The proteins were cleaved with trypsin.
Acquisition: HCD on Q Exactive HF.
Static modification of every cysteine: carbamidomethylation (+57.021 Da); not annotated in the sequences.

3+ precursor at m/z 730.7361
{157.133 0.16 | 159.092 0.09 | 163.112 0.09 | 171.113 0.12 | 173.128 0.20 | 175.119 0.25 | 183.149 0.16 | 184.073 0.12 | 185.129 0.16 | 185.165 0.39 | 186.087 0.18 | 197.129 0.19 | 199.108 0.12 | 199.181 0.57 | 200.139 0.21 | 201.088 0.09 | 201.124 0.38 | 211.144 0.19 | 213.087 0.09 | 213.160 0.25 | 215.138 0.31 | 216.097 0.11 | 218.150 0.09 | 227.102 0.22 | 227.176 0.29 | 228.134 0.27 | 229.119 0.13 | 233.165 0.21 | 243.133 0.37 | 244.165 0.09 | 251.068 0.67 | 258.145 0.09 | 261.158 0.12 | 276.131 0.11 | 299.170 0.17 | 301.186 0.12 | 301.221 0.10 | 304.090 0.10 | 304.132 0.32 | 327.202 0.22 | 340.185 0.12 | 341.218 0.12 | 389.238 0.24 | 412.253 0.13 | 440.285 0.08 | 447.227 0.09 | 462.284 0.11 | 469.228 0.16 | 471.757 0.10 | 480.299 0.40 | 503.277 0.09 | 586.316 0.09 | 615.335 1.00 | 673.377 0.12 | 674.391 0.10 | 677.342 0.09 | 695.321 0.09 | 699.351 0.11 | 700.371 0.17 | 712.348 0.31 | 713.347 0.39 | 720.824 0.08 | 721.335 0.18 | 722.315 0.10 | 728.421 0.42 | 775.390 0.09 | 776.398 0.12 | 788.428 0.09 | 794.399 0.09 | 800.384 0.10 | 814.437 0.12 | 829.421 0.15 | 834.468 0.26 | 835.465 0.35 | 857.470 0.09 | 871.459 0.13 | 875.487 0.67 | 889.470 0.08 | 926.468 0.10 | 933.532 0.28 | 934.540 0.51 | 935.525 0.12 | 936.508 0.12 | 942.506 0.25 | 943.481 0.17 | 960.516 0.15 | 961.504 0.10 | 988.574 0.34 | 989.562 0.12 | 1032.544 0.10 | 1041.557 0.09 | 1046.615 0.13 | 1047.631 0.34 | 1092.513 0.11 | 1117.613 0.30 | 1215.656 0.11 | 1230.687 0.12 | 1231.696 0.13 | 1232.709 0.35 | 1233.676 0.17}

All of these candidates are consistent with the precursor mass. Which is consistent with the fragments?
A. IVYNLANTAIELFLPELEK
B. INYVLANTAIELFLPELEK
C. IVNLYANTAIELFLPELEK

It is C, IVNLYANTAIELFLPELEK. Matched b and y ions by option: 12 for A, 12 for B and 14 for C.

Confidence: good
Marked peaks: 615.335: y5 | 875.487: y7 | 728.421: y6 | 185.165: a2 | 988.574: y8 | 1117.613: y9 | 942.506: b9-H2O | 213.160: b2 | 389.238: y3 | 327.202: b3 | 299.170: y5-H2O 2+ | 943.481: b9-NH3 | 469.228: internal PELE | 960.516: b9 | 1231.696: y10 isotope | 871.459: b8-H2O | 1230.687: y10 | 340.185: internal LPE | 674.391: b6 | 788.428: b7 | 258.145: y2-H2O | 857.470: y7-H2O | 586.316: b5-NH3 | 440.285: b4 | 889.470: b8